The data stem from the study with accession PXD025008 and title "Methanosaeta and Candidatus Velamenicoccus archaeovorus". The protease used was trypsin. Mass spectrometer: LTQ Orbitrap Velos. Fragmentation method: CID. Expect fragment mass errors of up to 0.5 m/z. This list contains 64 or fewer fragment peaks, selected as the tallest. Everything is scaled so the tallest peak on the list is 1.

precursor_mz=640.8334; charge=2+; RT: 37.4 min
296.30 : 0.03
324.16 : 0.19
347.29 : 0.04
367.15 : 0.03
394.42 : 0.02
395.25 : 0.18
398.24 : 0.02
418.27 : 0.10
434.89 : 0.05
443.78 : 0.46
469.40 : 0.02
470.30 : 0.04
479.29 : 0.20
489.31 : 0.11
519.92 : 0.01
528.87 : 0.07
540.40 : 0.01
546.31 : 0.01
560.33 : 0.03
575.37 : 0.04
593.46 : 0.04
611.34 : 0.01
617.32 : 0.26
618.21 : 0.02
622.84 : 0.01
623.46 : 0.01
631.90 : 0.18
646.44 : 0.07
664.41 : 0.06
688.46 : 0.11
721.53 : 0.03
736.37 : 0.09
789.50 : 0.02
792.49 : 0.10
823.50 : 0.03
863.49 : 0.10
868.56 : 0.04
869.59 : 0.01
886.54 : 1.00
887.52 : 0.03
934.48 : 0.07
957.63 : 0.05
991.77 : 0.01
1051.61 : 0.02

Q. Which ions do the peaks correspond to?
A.
* 347.29 = y3 +GDR
* 418.27 = y4 +A
* 489.31 = y5 +A
* 560.33 = y6 +A
* 617.32 = y7 +G
* 688.46 = y8 +A
* 886.54 = y10 +PT
* 443.78 = y10^2+
* 957.63 = y11 +A
* 479.29 = y11^2+
* 528.87 = y12^2+ +V
* 324.16 = b3 +(pyro)-QIV
* 395.25 = b4 +A
* 593.46 = b6 +PT
* 664.41 = b7 +A
* 721.53 = b8 +G
* 792.49 = b9 +A
* 863.49 = b10 +A
* 934.48 = b11 +A
* 868.56 = y10-H2O
* 434.89 = y10-H2O^2+
* 470.30 = y11-H2O^2+
* 575.37 = b6-H2O
* 646.44 = b7-H2O
* 296.30 = a3
* 367.15 = a4
* 631.90 = precursor-H2O^2+
* 618.21 = y7 13C
* 869.59 = y10-H2O 13C
* 887.52 = y10 13C

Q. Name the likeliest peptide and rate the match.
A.
- (pyro)-QIVAPTAGAAAGDR | 99%

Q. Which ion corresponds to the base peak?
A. The identity of the m/z 886.54 peak is y10: the last 10 residues (PTAGAAAGDR), charge 1+.

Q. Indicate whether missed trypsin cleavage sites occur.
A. No site was missed.

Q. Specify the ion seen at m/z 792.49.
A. m/z 792.49 is labelled b9, which refers to the first 9 residues (QIVAPTAGA), charge 1+.